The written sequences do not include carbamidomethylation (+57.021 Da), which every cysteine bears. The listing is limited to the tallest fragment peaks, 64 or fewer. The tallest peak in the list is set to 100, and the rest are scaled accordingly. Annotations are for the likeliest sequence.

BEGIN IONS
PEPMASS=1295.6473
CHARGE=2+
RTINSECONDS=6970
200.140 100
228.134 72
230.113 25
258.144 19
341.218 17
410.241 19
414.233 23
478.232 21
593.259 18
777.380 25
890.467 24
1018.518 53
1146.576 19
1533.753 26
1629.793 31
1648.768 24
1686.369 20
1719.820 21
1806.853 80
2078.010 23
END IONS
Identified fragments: 478.23 y4, 593.26 y5 +D, 777.38 y7 +IA, 890.47 y8 +I, 1018.52 y10 +GA, 1533.75 y15, 1648.77 y16 +N[+0.9840], 1719.82 y17 +A, 1806.85 y18 +S, 2078.01 y21 +GTI, 414.23 b4, 1629.79 b17, 258.14 y2-H2O, 200.14 int(QV-CO), 228.13 int(QV), 230.11 int(TQ)
Rank 1: AITQVGTISAN[+0.9840]GDETIGAIIADAMEK, 90%
Formula: C109H184N28O42S; Theoretical neutral mass: 2589.2844 Da; Precursor error: -1.7 ppm; Share of listed intensity explained: 89%; Cleavages seen: 12 of 25; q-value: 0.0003; Protein: Chaperonin GroEL 1 (groEL1, Q1D3Y5); Protein positions: 143-168; Order not shown by the fragments: A1-Q4, G6-I8, G12-I16, I20-A21, A23-K26

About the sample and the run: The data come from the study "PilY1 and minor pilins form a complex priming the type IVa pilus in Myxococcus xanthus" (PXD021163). The biological material was derived from Myxococcus xanthus DK 1622. Proteolysis was carried out with trypsin. Measured on Q Exactive.